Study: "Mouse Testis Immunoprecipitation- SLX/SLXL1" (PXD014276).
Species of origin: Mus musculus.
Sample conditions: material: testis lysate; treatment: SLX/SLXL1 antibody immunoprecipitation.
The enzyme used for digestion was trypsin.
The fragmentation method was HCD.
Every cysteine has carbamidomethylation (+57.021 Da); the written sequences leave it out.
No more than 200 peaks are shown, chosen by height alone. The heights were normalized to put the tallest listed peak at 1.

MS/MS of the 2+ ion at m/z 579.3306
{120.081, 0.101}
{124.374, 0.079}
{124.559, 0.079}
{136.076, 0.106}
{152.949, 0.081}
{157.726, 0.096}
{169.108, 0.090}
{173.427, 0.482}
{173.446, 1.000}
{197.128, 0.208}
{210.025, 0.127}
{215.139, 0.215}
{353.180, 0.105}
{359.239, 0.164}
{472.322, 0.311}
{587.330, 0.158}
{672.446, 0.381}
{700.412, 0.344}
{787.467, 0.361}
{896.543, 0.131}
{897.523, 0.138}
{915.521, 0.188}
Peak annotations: 359.24 is y3 +ALR | 472.32 is y4 +L | 787.47 is y7 +DSI | 915.52 is y8 +Q | 353.18 is b3-H2O | 215.14 is a2
Assignment: ELQDSILALR
Certainty: 99%
Modified residues: none
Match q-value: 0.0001
Protein's organism: Mus musculus
Measured neutral mass: 1156.647 Da
Stretches of unproven order: E1-L2, D4-I6, A8-R10